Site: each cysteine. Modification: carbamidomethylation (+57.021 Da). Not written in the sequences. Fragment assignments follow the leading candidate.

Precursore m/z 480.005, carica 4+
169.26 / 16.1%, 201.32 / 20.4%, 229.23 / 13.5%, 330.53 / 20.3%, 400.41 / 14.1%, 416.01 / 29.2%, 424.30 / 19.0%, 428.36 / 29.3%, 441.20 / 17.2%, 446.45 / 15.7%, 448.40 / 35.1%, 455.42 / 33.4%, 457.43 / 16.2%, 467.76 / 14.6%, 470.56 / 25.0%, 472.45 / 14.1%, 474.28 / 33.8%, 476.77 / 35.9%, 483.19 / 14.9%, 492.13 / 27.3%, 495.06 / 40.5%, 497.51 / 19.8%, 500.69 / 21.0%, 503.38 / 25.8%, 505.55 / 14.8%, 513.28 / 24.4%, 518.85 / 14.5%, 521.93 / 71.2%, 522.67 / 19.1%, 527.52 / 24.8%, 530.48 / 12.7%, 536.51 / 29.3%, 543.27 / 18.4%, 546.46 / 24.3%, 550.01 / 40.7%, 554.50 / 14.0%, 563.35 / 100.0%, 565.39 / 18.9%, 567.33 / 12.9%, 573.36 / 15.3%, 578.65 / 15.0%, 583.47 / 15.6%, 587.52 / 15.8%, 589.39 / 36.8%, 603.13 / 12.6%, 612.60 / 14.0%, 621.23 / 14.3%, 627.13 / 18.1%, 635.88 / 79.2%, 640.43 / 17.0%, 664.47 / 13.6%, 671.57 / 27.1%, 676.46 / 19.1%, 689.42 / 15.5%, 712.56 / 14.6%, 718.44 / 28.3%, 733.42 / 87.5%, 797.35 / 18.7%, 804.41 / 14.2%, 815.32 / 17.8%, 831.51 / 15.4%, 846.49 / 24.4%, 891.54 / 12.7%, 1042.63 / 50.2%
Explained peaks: 400.41 b7++, 448.40 y3, 455.42 b4, 457.43 b8++, 527.52 b10-H2O++, 536.51 b10++, 563.35 y4, 565.39 b5-H2O, 583.47 b5, 676.46 y5, 712.56 b6, 733.42 y6, 846.49 y7
First choice: ARQVKESNSALGIDCLR - almost certain
Mods: only the fixed ones
Chemical formula: C78H137N27O27S
Calculated mass: 1915.9898 Da
Source protein: T-complex protein 1 subunit epsilon (CCT5, A0A6J0V848)
Measured neutral mass: 1915.991 Da

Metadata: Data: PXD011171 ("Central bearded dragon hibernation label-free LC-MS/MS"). The sample under study is from Pogona vitticeps. The protease used was trypsin. The instrument used was Orbitrap Fusion Lumos. Fragment masses are of low resolution, good to about 0.5 m/z.